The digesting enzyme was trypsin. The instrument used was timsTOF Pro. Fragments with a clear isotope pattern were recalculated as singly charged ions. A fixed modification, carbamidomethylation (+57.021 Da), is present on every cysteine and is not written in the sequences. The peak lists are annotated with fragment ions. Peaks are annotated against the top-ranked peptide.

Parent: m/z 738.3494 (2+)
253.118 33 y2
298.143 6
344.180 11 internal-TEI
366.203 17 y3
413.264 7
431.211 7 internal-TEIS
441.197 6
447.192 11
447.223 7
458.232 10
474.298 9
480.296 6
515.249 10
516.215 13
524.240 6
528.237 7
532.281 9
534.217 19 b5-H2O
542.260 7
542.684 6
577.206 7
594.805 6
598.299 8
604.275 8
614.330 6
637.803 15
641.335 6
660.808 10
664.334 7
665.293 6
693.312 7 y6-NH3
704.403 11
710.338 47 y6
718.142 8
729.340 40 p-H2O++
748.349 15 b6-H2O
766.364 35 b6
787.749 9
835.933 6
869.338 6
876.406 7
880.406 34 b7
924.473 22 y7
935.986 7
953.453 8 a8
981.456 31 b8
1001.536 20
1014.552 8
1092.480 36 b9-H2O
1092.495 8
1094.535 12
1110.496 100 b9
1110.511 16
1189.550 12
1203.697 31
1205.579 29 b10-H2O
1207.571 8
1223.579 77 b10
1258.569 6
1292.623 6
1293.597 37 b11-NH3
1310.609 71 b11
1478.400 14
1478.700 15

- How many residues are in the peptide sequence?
  It has 12 residues.

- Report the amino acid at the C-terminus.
  Phenylalanine, F.

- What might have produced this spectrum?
  SESTFK(hib)NTEISF
Match probability: 90%

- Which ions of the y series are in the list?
  y2, y3, y6 and y7.